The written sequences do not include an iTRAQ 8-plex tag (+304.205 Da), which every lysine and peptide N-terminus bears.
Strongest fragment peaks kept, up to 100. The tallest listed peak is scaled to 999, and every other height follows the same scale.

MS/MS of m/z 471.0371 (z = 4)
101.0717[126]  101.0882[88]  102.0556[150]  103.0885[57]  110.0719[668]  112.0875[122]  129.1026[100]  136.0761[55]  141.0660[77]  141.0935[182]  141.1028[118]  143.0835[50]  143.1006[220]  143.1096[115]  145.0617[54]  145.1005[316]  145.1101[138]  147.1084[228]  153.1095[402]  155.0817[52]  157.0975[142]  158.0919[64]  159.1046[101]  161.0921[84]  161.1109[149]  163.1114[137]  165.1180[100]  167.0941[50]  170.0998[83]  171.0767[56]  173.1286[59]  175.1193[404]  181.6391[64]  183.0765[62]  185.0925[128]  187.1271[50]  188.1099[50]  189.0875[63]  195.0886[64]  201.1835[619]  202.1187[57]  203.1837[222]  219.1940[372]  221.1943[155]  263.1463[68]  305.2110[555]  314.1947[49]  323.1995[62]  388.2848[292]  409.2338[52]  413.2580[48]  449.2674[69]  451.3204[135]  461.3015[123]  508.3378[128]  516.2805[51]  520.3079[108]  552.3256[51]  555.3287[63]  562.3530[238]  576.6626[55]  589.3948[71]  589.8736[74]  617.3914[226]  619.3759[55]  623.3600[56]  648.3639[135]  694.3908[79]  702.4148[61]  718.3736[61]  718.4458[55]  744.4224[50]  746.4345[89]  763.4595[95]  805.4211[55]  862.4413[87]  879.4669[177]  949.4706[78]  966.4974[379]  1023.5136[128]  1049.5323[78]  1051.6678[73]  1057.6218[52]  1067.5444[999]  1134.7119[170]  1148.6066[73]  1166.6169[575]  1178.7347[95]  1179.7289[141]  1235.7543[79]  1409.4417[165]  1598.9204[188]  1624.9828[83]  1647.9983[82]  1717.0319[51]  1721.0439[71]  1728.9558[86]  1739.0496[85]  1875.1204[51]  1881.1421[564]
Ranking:
* GSAQVKGHGK [90%]
PTMs: only the fixed ones
Molecular formula: C61[13C]21H141N24[15N]3O22
Monoisotopic mass: 1880.1360 Da
Precursor mass error: -8.9 ppm
Share of listed intensity explained: 22%
Cleavages seen: 8 of 9
Source protein: Hemoglobin subunit alpha (HBA1, P69905)
Taxon: Homo sapiens
Measured neutral mass: 1880.119 Da
Peptide ends: one end was not made by the enzyme
Residues the ladder does not order: G1-S2
What each peak is: y1 = 451.3204 | y2 = 508.3378 | y3^2+ = 323.1995 | y4 = 702.4148 | y5 = 1134.7119 | y6^2+ = 617.3914 | b2 = 449.2674 | b3 = 520.3079 | b4 = 648.3639 | b6 = 1179.7289 | parent = 1881.1421 | immonium Q = 101.0717 | immonium H = 110.0719 | tag ion = 305.2110

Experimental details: This sample is of Homo sapiens origin. Sample conditions: material: wound scraping; clinical group: neuropathic diabetic foot ulcer. Protease used: trypsin. The mass spectrometer was Q Exactive. Fragment m/z values are singly charged equivalents where a charge could be assigned, and as recorded otherwise.